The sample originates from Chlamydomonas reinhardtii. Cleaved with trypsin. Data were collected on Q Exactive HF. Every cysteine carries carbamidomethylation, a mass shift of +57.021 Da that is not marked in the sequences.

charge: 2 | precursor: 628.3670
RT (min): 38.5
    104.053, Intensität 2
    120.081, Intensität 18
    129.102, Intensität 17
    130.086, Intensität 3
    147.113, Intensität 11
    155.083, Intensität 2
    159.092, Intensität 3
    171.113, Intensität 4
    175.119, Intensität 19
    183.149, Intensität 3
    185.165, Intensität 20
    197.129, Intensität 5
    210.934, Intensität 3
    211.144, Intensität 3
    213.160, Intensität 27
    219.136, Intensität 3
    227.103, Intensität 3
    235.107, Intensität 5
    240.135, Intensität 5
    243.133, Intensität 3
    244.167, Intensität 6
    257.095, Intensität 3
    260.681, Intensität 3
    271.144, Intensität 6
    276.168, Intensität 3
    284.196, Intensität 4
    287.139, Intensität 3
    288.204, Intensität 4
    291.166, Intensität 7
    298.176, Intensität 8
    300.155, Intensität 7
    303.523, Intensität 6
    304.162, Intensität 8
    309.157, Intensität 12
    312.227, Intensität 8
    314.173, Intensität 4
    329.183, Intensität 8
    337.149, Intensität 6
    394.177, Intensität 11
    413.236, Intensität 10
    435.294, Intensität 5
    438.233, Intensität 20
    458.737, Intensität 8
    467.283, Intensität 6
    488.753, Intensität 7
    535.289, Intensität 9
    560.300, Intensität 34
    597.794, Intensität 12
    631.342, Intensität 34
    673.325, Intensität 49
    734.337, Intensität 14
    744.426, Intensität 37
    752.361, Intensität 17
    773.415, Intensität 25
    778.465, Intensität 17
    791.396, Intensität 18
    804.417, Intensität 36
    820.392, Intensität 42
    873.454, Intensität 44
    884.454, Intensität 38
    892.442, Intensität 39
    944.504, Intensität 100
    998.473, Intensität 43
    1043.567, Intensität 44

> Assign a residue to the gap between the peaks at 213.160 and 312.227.
Gap of 99.067 observed, consistent with residue mass 99.068 for valine (V).

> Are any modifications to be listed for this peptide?
Negative.

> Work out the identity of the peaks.
147.11: y(1) +K | 560.30: y(6) | 631.34: y(7) +A | 744.43: y(8) +L | 873.45: y(9) +E | 944.50: y(10) +A | 1043.57: y(11) +V | 213.16: b(2) +VL | 312.23: b(3) +V | 129.10: y(1)-H2O | 130.09: y(1)-NH3 | 329.18: y(3)-H2O | 185.17: a(2) | 284.20: internal LVA | 300.16: internal VAE | 314.17: internal AEL | 413.24: internal LVAE

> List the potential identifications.
VLVAELAGGVEAK - 0.99

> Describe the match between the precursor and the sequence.
The calculated m/z comes out at 628.3665, for an error of +0.9 ppm.

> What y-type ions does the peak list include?
y1, y6, y7, y8, y9, y10 and y11.

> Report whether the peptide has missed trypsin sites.
None were missed.

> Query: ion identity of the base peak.
That's y(10) at m/z 944.504, in other words the last 10 residues (AELAGGVEAK), charge 1+.